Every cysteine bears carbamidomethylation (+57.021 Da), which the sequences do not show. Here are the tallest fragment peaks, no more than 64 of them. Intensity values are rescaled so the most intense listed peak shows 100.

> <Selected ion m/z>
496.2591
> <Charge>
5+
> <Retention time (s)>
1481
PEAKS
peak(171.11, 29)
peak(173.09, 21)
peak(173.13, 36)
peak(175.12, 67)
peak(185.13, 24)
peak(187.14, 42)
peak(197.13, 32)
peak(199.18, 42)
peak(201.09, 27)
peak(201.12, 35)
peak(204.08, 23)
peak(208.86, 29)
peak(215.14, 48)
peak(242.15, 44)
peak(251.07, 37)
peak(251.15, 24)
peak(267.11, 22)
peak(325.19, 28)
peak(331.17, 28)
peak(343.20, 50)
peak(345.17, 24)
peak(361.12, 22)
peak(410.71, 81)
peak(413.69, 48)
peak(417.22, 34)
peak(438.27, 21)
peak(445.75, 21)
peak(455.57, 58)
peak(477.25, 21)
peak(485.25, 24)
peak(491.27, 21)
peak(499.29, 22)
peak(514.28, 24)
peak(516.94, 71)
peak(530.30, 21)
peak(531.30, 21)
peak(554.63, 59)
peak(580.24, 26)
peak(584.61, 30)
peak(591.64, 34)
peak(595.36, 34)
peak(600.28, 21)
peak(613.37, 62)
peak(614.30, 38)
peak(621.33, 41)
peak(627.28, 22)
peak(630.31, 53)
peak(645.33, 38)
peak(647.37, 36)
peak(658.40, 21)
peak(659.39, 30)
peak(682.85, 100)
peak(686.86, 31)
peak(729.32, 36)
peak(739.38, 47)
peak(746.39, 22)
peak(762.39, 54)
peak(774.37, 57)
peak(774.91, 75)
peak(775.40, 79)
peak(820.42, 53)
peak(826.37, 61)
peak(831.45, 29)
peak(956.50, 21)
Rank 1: LQTLCAEIAIHEAHKDAICKR, probability 99%
Modified residues: only the fixed ones
Calculated monoisotopic mass: 2476.2679 Da
Matched intensity: 38%
Bonds covered: 12 of 20
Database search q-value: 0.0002
Protein match: Spectrin beta chain (PMEA_00014507, A0AAU9X0S5)
Position in protein: 1597-1617
Neutral mass: 2476.259 Da
Peak annotations:
ion	m/z
y1	175.12
b2	242.15
b3-H2O	325.19
b3	343.20
internal CAE	361.12
b4-H2O	438.27
y7 2+	445.75
y11 3+	455.57
y8 2+	514.28
y13 3+	516.94
y14 3+	554.63
y16 3+	621.33
y5	647.37
y11 2+	682.85
y12 2+	739.38
y6	762.39
y13 2+	774.91
y13 2+ iso1	775.40
y14 2+	831.45
Likely also present: RPLKYPEDYFR (3+), giving y3 485.25, y4 600.28, b5 658.40, y5 729.32, y6 826.37

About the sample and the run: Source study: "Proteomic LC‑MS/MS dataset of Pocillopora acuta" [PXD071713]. The sample analysed here came from Pocillopora acuta. The sample: material: whole larvae (pool of 10); time: planula larva. Proteins were subjected to digestion with trypsin. Setup: Q Exactive HF, HCD.